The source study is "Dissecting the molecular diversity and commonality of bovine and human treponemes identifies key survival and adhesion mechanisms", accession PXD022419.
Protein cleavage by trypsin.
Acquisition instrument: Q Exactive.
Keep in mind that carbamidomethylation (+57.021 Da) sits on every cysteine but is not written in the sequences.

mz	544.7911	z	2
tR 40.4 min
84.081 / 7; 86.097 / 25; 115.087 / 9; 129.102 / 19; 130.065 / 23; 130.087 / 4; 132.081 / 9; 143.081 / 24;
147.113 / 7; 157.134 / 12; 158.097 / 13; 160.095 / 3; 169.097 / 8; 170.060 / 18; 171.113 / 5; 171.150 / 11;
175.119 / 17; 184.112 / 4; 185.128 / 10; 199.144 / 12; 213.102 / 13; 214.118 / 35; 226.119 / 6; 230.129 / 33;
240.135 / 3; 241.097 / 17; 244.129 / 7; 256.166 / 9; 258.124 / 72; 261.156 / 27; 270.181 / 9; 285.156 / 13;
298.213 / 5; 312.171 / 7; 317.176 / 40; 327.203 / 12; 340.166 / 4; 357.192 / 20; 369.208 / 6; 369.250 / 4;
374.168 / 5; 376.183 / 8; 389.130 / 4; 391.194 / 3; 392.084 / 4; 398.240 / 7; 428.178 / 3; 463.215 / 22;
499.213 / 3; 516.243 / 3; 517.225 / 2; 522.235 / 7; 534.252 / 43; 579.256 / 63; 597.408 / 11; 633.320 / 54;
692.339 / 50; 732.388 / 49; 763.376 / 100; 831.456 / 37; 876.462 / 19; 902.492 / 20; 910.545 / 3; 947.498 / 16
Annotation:
m/z 147.113: y1 +K
m/z 261.156: y2 +N
m/z 376.183: y3 +D
m/z 463.215: y4 +S
m/z 534.252: y5 +A
m/z 633.320: y6 +V
m/z 732.388: y7 +V
m/z 831.456: y8 +V
m/z 902.492: y9 +A
m/z 258.124: b2 +WA
m/z 357.192: b3 +V
m/z 129.102: y1-H2O
m/z 130.087: y1-NH3
m/z 244.129: y2-NH3
m/z 516.243: y5-H2O
m/z 517.225: y5-NH3
m/z 230.129: a2
m/z 270.181: internal-AVV
m/z 298.213: internal-VVV
m/z 369.250: internal-AVVV
m/z 84.081: imm K-NH3
Best match: WAVVVASDNK
Match probability: 99%
Modifications: none
Calculated monoisotopic mass: 1087.5662 Da
Precursor error: +1.3 ppm
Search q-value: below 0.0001
Probable co-eluting peptide: AAAIAIGMTDR, 2+, precursor 545.29. Ions: b2 143.081, y1 175.119, b3 214.118, b4 327.203, y3 391.194, b5 398.240, y4 522.235, y5 579.256, y6 692.339, y7 763.376, y8 876.462, y9 947.498